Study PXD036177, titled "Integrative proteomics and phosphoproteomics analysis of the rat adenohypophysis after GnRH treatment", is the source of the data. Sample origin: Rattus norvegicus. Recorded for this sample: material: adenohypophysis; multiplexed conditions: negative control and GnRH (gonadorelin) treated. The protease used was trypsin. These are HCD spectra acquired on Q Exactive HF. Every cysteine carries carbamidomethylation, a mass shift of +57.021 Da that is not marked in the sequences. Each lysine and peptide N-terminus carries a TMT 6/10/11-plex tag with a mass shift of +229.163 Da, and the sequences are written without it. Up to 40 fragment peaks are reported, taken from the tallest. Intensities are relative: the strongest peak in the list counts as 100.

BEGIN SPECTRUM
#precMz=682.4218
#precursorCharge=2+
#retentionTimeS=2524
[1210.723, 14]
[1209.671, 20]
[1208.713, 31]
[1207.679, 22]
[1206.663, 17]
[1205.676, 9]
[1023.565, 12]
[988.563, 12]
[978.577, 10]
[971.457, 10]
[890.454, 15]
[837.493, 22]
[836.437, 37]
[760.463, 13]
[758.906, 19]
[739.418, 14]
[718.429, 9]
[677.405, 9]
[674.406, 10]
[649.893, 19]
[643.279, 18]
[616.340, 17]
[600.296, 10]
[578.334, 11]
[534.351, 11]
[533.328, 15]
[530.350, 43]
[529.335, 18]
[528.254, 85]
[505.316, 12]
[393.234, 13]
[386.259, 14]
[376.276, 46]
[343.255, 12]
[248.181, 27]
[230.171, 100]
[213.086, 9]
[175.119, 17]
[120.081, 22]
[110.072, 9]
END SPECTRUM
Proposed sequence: GVFINVEK (confidence 0.99)
PTMs: only the fixed ones | Elemental formula: C58[13C]8H108N12[15N]2O16 | Calculated monoisotopic mass: 1362.8277 Da | Intensity explained: 30% | Bonds covered: 6 of 7 | Taxon: Rattus norvegicus | Precursor neutral mass: 1362.829 Da | Residues whose order the peaks leave open: G1-V2
Peaks accounted for: 376.276: y1; 505.316: y2; 718.429: y4; 978.577: y6; 386.259: b2; 533.328: b3; 760.463: b5; 988.563: b7; 120.081: F immonium; 230.171: cleaved tag